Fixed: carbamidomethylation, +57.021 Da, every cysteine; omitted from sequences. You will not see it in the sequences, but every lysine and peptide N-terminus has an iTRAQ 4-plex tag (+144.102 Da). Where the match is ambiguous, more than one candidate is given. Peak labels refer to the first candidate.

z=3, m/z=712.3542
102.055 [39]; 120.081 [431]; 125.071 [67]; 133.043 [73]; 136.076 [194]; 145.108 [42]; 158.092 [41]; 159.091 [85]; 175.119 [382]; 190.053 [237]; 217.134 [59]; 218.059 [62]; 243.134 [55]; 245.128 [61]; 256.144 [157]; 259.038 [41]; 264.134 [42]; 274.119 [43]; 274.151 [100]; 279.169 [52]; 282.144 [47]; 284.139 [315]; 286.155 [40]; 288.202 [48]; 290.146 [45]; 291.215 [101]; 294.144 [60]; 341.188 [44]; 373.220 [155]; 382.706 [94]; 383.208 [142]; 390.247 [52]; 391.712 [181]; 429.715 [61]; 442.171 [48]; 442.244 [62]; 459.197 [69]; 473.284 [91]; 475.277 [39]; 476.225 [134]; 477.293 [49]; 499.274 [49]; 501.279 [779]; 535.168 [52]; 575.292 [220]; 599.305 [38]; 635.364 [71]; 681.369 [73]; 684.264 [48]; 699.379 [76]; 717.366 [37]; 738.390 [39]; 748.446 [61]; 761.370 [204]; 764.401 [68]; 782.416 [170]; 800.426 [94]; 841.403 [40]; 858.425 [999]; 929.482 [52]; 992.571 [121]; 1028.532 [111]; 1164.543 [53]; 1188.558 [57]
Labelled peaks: y1 +R = 175.12, y2 +D = 290.15, y3 +W = 476.23, y4 +V = 575.29, y5 +W = 761.37, y6 +P = 858.43, y6^2 = 429.72, y8 +GI = 1028.53, y9 +C = 1188.56, b1 +E = 274.15, b2 +V = 373.22, b3 +Q = 501.28, b5 +PT = 699.38, b6 +T = 800.43, b9 +FCG = 1164.54, y1-17 = 158.09, y3-17 = 459.20, y6-17 = 841.40, b5-18 = 681.37, b6-18 = 782.42, b7-18 = 929.48, a3 = 473.28, internal CG = 218.06, internal PW-28 = 256.14, internal PW = 284.14, internal WV = 286.16, internal PWV = 383.21, immonium E = 102.06, immonium F = 120.08, immonium C(cam) = 133.04, immonium W = 159.09, intact tag = 145.11
Rank 1: EVQPTTFCGIPWVWDR
Match confidence: near certain
Modifications: only the fixed ones
Chemical formula: C96[13C]3H143N24[15N]O26S
Mass error: -0.9 ppm
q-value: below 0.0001
From protein: long-chain-fatty-acid--CoA ligase (Acsbg3, Q08EE8)
Residues: 346-361
Measured neutral mass: 2134.041 Da
Order not shown by the fragments: P4-T5

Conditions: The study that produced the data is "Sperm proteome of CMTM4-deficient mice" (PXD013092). The specimen is from Mus musculus. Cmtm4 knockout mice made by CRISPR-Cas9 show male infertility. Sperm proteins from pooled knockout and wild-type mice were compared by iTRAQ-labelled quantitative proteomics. Recorded for this sample: material: sperm; itraq mix: Cmtm4 knockout and wild type. Cleavage enzyme: trypsin. The spectra were recorded on Q Exactive.